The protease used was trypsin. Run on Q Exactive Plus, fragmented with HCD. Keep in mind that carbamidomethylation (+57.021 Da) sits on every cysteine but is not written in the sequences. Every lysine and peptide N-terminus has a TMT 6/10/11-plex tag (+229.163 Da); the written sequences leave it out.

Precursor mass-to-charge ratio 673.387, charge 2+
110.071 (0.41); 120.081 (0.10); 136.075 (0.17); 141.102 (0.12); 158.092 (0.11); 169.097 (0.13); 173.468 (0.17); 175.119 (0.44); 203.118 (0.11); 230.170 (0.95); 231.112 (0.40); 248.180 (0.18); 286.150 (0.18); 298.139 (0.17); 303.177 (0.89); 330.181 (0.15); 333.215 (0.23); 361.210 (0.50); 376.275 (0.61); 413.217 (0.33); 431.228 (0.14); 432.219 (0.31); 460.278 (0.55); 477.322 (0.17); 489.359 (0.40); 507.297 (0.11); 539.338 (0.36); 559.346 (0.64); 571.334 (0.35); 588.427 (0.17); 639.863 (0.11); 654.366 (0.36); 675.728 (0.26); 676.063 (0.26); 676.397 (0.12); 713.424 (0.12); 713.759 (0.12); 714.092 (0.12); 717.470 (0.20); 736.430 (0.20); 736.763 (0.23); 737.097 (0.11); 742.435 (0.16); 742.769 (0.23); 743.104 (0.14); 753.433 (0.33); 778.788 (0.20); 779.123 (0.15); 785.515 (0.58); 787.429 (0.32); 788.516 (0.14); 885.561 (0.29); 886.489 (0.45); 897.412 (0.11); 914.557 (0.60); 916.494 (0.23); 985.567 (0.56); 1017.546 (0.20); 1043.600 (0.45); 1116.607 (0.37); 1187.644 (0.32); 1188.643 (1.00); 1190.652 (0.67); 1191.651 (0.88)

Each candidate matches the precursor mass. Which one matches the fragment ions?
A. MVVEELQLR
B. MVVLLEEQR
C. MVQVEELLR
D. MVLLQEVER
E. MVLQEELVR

Option B.

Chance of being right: 0.99
Matched peaks: {"y1": 175.119, "y2": 303.177, "y3": 432.219, "y6": 787.429, "y7": 886.489, "y8": 985.567, "b1": 361.210, "b2": 460.278, "b3": 559.346, "b5": 785.515, "b6": 914.557, "b7": 1043.600, "y1-17": 158.092, "y2-17": 286.150, "a1": 333.215, "tag ion": 230.170}